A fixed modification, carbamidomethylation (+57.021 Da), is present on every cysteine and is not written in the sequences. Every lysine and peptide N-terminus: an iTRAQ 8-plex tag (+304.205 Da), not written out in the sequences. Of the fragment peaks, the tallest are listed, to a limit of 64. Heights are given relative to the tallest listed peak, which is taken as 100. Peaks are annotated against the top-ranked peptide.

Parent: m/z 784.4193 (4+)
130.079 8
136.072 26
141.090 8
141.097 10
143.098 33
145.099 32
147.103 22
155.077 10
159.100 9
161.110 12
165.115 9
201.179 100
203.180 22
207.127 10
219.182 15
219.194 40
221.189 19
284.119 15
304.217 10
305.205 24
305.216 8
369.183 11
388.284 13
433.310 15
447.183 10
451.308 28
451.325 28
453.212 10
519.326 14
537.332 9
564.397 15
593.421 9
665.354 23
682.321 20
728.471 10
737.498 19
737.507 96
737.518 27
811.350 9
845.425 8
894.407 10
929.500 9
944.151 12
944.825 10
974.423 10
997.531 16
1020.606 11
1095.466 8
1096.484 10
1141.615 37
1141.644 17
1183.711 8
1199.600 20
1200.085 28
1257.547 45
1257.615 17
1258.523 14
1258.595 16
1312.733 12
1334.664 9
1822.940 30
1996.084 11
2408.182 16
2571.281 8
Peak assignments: 451.33 y1, 564.40 y2, 1141.62 y7, 1822.94 y13, 1199.60 y18++, 737.52 b1, 1183.71 b5, 1312.73 b6, 997.53 b12++, 665.35 b12+++, 2408.18 b16, 2571.28 b17, 433.31 y1-H2O, 305.22 tag ion
Candidate: KPGEYEPSERPDPDSDYIK
Certainty: good, 90%
Theoretical neutral mass: 3133.6336 Da
Matched intensity: 22%
Cleavages seen: 7 of 18
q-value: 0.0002
Neutral mass: 3133.648 Da
Stretches of unproven order: P2-Y5, P7-D12, P13-D16

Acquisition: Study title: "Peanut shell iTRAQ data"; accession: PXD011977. The analysed material came from Arachis hypogaea. Experimental condition: run type: fraction series; material: shell; extract: high-pH reversed-phase peptide fraction; itraq channels: mixed treatment conditions. Protease used: trypsin. MS used: TripleTOF 5600.